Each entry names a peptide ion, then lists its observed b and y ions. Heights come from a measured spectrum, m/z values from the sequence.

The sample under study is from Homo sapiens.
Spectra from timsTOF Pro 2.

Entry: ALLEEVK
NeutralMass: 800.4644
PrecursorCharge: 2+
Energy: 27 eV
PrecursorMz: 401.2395
mz_array: [246.181,298.213,375.224,504.266,617.350,655.366,730.435]
intensity_array: [28,7,14,40,100,9,17]
ann: ["y2","b3","y3","y4","y5","b6","y6"]

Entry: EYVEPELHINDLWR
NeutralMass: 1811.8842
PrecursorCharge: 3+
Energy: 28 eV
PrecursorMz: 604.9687
mz_array: [293.113,474.282,477.251,521.224,533.793,646.841,703.352,711.362,760.896,816.436,953.495]
intensity_array: [37,45,31,30,43,100,54,45,46,22,33]
ann: ["b2","y3","y7 2+","b4","y8 2+","y10 2+","y5","y11 2+","y12 2+","y6","y7"]

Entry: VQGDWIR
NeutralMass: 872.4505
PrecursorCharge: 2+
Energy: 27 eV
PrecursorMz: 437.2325
mz_array: [288.203,474.282,589.309,646.331,774.389]
intensity_array: [23,18,18,100,25]
ann: ["y2","y3","y4","y5","y6"]

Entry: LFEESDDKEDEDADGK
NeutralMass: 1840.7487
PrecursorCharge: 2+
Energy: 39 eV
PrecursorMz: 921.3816
mz_array: [319.161,390.198,519.245,634.268,721.304,749.295,1006.432]
intensity_array: [43,43,23,75,59,100,68]
ann: ["y3","y4","b4","y6","b6","y7","y9"]

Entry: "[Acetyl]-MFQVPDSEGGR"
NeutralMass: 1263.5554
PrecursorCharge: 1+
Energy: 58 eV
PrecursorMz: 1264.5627
mz_array: [289.162,321.127,418.204,449.185,505.237,548.254,717.316,816.385]
intensity_array: [16,40,39,93,100,37,42,39]
ann: ["y3","b2","y4","b3","y5","b4","y7","y8"]

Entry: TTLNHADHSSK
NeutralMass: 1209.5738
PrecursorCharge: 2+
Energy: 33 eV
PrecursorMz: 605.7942
mz_array: [321.177,458.236,567.289,573.263,638.326,644.300,753.353,781.359,890.411,895.402,977.444,1008.486]
intensity_array: [51,100,56,53,82,82,91,53,64,91,87,87]
ann: ["y3","y4","b5","y5","b6","y6","b7","y7","b8","y8","b9","y9"]

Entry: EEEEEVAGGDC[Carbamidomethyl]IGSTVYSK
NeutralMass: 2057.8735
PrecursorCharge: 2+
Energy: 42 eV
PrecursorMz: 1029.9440
mz_array: [234.145,259.092,388.135,397.208,517.178,597.324,646.220,684.356,741.378,745.289,816.326,854.462,873.347,930.369,1014.492,1045.396,1129.519,1186.541,1205.426,1243.562,1314.599,1318.510,1542.710]
intensity_array: [61,58,55,65,44,34,92,51,61,82,100,13,56,49,68,30,49,16,14,52,30,14,52]
ann: ["y2","b2","b3","y3","b4","y5","b5","y6","y7","b6","b7","y8","b8","b9","y9","b10","y10","y11","b11","y12","y13","b12","y15"]

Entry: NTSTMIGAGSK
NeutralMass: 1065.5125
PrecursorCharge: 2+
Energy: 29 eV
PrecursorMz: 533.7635
mz_array: [234.145,291.166,303.130,362.203,404.178,419.225,532.309,663.349,764.397,776.361,851.429,952.477]
intensity_array: [15,20,24,25,26,100,48,94,50,14,95,5]
ann: ["y2","y3","b3","y4","b4","y5","y6","y7","y8","b8","y9","y10"]

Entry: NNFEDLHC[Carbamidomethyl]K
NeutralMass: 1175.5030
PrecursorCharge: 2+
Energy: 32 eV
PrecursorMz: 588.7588
mz_array: [229.093,307.143,376.162,444.202,505.204,557.286,620.231,672.313,801.356,948.424,1062.467]
intensity_array: [63,63,100,52,72,39,13,85,15,33,13]
ann: ["b2","y2","b3","y3","b4","y4","b5","y5","y6","y7","y8"]

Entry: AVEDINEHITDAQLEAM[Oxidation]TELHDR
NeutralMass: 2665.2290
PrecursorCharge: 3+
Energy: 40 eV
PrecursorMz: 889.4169
mz_array: [290.146,415.182,427.205,494.729,528.266,540.289,615.793,619.288,669.331,770.379,775.378,823.378,839.900,879.920,948.449,988.452,1308.607]
intensity_array: [80,17,82,83,38,45,78,50,100,55,90,20,38,40,47,62,55]
ann: ["y2","b4","y3","y8 2+","b5","y4","y10 2+","b11 2+","y5","y6","b14 2+","y14 2+","b15 2+","y15 2+","y16 2+","y8","b12"]